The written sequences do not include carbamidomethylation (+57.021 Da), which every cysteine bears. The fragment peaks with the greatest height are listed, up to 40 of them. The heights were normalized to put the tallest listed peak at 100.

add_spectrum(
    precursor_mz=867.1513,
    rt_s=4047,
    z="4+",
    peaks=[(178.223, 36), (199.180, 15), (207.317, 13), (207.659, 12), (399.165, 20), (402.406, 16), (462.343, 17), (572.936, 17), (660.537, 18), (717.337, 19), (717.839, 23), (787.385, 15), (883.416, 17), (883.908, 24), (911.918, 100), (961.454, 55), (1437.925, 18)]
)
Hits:
1. LIAEPWDCGPGGYQVGNFAPGWAEWNDRFR - about even
Observed mass: 3464.576 Da
Peak labels:
199.180	a2
399.165	int. PWD
717.337	y11^2
717.839	y11^2 iso1
883.416	y14^2
911.918	y15^2
961.454	y16^2

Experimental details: Enzymatic digestion was performed using trypsin. Instrument: Orbitrap Fusion Lumos, HCD.